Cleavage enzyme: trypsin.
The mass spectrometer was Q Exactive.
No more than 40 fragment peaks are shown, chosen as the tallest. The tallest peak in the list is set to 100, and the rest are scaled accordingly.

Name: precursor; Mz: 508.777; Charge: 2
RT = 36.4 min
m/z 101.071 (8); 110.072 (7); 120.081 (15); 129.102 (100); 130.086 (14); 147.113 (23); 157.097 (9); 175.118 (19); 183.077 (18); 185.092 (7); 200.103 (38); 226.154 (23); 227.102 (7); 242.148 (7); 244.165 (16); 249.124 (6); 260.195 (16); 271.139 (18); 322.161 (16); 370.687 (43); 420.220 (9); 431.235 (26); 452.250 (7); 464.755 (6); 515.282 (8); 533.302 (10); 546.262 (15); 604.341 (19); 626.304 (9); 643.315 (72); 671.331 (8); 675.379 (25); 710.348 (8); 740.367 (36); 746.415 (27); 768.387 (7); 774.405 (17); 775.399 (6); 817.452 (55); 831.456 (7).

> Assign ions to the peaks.
101.071 [Q immonium], 175.118 [y1], 183.077 [b2-NH3], 200.103 [b2], 271.139 [b3], 420.220 [y4], 533.302 [y5], 604.341 [y6], 675.379 [y7], 746.415 [y8], 768.387 [b9-NH3], 817.452 [y9]

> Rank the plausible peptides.
AQAAAALTSGR (high, 99%)